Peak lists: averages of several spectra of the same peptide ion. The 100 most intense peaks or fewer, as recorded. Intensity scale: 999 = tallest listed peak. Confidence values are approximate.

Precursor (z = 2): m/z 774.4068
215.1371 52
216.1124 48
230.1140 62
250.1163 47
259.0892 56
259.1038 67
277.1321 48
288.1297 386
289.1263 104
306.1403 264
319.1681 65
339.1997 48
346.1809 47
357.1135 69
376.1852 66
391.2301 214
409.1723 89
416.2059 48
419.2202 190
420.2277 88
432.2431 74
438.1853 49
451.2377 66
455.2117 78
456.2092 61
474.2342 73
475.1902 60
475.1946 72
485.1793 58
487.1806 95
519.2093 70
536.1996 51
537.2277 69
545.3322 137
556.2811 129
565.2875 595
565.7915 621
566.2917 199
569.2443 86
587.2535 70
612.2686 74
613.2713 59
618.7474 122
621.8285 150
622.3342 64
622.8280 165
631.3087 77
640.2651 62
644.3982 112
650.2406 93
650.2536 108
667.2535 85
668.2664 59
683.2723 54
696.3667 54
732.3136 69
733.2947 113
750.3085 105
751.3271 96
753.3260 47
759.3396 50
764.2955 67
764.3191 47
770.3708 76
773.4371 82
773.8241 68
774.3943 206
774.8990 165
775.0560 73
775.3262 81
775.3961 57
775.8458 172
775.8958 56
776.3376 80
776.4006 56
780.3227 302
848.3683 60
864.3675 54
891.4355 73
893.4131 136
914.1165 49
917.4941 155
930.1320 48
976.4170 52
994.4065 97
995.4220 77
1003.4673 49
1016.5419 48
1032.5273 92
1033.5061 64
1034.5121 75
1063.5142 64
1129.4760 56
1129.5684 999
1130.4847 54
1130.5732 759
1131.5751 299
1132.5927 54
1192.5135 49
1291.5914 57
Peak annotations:
  288.13 b_3-H2O
  306.14 b_3
  319.17 y_3
  391.23 a_4
  419.22 b_4
  420.23 b_4 13C
  545.33 y_5
  556.28 y_11-H2O++
  565.29 y_11++
  565.79 y_11++ 13C
  566.29 y_11++ 13C2
  621.83 y_12++
  622.33 y_12++ 13C
  644.40 y_6
  774.39 p++
  774.90 p++ 13C
  775.40 p++ 13C2
  775.90 p++ 13C3
  917.49 y_9
  1003.47 b_10
  1032.53 y_10
  1129.57 y_11
  1130.57 y_11 13C
  1131.58 y_11 13C2
  1132.59 y_11 13C3
Suggested sequence: ASFLPDGSEVILSGR
Est. probability: 99%
Monoisotopic mass: 1546.7991 Da

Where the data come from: The sample was obtained from Zea mays. Fragmentation was carried out by CID.